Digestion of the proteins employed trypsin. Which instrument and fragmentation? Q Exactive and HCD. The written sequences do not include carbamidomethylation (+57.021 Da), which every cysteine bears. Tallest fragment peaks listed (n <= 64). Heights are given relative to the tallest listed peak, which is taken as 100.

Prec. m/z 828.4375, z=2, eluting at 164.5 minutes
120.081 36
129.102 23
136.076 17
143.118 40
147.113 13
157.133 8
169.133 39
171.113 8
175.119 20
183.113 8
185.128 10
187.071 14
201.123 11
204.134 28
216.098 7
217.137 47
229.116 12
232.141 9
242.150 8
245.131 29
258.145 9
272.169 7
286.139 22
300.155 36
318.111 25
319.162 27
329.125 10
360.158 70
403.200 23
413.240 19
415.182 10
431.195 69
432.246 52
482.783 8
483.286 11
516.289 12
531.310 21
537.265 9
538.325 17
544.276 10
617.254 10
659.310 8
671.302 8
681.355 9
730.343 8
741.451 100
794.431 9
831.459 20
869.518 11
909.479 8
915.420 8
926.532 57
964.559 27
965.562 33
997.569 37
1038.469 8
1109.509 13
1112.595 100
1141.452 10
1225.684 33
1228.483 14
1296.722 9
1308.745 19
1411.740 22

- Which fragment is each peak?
  147.113 [y1+]; 204.134 [y2+]; 319.162 [y3+]; 432.246 [y4+]; 531.310 [y5+]; 741.451 [y7+]; 869.518 [y8+]; 926.532 [y9+]; 997.569 [y10+]; 1112.595 [y11+]; 1225.684 [y12+]; 1296.722 [y13+]; 1411.740 [y14+]; 245.131 [b2+]; 360.158 [b3+]; 431.195 [b4+]; 544.276 [b5+]; 659.310 [b6+]; 730.343 [b7+]; 915.420 [b9+]; 129.102 [y1-H2O+]; 217.137 [a2+]; 403.200 [a4+]; 157.133 [internal AI-CO]; 185.128 [internal AI]; 187.071 [internal DA]; 201.123 [internal ID-CO]; 229.116 [internal ID]; 286.139 [internal LDG]; 300.155 [internal DAI]; 318.111 [internal MDA]; 415.182 [internal DAID]; 538.325 [internal PLVLD]

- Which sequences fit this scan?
  LMDAIDAGQPLVLDGK (very strong)

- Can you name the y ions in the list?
  y1, y2, y3, y4, y5, y7, y8, y9, y10, y11, y12, y13 and y14.